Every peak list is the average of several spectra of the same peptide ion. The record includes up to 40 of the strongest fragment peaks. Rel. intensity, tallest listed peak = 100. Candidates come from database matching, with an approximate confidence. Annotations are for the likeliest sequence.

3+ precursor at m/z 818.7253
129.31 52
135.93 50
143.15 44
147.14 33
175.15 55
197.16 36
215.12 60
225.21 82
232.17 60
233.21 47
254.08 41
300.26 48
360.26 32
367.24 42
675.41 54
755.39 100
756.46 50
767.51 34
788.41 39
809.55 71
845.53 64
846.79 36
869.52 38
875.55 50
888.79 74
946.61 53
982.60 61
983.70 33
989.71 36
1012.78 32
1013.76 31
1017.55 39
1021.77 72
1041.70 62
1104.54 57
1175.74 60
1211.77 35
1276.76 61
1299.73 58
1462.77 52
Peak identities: 175.15 y(1) +R, 675.41 y(5), 788.41 y(6) +L, 875.55 y(7) +S, 946.61 y(8) +A, 1017.55 y(9) +A, 1104.54 y(10) +S, 1175.74 y(11) +A, 1276.76 y(12) +T, 1462.77 y(13) +W, 1021.77 y(18) 2+, 300.26 b(3) +ELG, 845.53 b(8), 225.21 b(2)-H2O
Leading candidate: ELGIPTM[Oxidation]SFWTASAASLMTHMR
Probability: 95%
Not ruled out: ELGIPTMSFW[Oxidation]TASAASLMTHMR - 5%
These differ only in where the modification sits.
Molecular formula: C107H168N28O32S3
Theoretical neutral mass: 2453.1542 Da
Share of listed intensity explained: 39%
Bond coverage: 13 of 21

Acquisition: Sample from Zea mays. Precursors were fragmented using HCD. Fragment m/z values are accurate only to about 0.5.